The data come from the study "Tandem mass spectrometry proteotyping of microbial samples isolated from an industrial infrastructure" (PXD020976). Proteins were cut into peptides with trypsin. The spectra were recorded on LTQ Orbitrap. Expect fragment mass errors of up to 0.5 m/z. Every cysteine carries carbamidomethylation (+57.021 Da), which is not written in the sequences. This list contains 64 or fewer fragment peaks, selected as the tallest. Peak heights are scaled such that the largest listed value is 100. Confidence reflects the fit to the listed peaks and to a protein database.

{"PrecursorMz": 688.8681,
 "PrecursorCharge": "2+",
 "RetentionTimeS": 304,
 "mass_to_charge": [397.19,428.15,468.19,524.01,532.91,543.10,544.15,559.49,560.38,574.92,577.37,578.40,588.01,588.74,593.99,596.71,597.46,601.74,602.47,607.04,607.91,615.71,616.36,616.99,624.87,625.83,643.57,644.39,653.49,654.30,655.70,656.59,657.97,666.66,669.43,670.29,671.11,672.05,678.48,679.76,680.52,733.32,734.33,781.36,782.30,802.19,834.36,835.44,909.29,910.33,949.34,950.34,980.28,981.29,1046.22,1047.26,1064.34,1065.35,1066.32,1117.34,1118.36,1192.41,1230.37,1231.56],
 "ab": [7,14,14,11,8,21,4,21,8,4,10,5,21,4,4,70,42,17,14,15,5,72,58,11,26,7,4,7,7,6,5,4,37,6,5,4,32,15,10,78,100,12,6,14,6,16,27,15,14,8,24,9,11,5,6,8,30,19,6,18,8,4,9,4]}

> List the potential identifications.
  AIKDDTHQAHIK: 0.99

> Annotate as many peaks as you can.
397.19  y3
428.15  b4
468.19  y4
532.91  y9 2+
543.10  b5
544.15  b5 iso1
596.71  y10 2+
615.71  b11 2+
679.76  p-H2O 2+
733.32  y6
734.33  y6 iso1
781.36  b7
782.30  b7 iso1
834.36  y7
835.44  y7 iso1
909.29  b8
910.33  b8 iso1
949.34  y8
950.34  y8 iso1
980.28  b9
981.29  b9 iso1
1047.26  y9-NH3
1064.34  y9
1065.35  y9 iso1
1117.34  b10
1118.36  b10 iso1
1192.41  y10
1230.37  b11
1231.56  b11 iso1

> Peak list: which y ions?
y3, y4, y6, y7, y8, y9 and y10.